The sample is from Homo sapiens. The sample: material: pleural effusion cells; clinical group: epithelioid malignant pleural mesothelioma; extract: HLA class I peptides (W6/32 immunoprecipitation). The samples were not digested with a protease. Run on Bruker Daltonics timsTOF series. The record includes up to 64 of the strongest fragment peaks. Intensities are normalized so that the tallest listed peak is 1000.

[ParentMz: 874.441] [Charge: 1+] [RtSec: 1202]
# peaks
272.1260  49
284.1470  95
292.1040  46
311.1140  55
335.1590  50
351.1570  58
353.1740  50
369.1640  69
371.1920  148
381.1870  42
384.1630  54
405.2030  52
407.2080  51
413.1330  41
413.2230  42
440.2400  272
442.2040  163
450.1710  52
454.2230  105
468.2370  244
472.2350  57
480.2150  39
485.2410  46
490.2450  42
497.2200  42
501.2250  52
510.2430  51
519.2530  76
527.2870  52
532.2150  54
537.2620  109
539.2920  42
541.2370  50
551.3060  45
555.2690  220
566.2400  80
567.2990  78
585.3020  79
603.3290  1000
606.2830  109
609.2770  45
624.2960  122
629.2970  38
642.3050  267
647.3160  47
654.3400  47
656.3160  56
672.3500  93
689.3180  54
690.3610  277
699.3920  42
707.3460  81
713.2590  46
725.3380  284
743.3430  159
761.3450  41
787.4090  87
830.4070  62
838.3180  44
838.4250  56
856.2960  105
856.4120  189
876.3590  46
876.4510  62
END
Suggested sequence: SPSPVSSTL
Confidence in the match: 99%
Could also be: none found
Modified residues: none | Theoretical neutral mass: 873.4444 Da | Share of listed intensity explained: 60% | Protein's organism: Homo sapiens | Neutral mass: 873.434 Da | Order not fixed by the main ion series: none
Matched peaks:
| m/z | ion |
|---|---|
| 407.2080 | y(4) |
| 603.3290 | y(6) |
| 690.3610 | y(7) |
| 787.4090 | y(8) |
| 272.1260 | b(3) |
| 369.1640 | b(4) |
| 468.2370 | b(5) |
| 555.2690 | b(6) |
| 642.3050 | b(7) |
| 743.3430 | b(8) |
| 585.3020 | y(6)-H2O |
| 672.3500 | y(7)-H2O |
| 351.1570 | b(4)-H2O |
| 537.2620 | b(6)-H2O |
| 624.2960 | b(7)-H2O |
| 725.3380 | b(8)-H2O |
| 440.2400 | a(5) |
| 856.4120 | prec-H2O |
| 371.1920 | internal-SPVS |
| 472.2350 | internal-PVSST |